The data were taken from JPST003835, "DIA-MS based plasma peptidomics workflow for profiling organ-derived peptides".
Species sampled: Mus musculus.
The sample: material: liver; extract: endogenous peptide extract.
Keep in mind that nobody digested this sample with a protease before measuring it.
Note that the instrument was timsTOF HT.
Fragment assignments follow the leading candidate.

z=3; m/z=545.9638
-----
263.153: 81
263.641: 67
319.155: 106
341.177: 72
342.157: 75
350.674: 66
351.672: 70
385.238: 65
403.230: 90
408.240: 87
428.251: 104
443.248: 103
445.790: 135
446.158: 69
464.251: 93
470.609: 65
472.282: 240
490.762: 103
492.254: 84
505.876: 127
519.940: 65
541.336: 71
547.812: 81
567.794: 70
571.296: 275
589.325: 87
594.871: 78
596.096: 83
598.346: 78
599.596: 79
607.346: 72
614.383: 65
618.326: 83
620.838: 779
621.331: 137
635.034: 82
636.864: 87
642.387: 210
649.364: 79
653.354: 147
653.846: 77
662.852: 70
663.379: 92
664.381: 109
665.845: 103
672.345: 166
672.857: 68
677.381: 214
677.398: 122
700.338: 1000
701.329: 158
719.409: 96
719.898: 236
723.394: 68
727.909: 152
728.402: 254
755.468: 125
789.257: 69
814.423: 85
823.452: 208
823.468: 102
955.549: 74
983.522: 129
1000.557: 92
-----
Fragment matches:
- 342.157: b_7-NH3 2+
- 350.674: b_7 2+
- 403.230: y_7-H2O 2+
- 428.251: int GLKE
- 571.296: b_6
- 620.838: b_12 2+
- 653.354: y_5
- 672.345: a_7
- 677.381: b_13 2+
- 700.338: b_7
- 723.394: y_13-H2O 2+
- 727.909: b_14 2+
- 823.452: y_7
- 983.522: b_10
ID: ATRGGQELGLKEITY
Confidence in the match: 99%
Theoretical neutral mass: 1634.8628 Da
Intensity explained: 41%
From protein: Leucine carboxyl methyltransferase 1 (Lcmt1, A2RTH5)
Taxon: Mus musculus
Precursor neutral mass: 1634.870 Da
Order not fixed by the main ion series: A1-Q6, G9-L10, K11-E12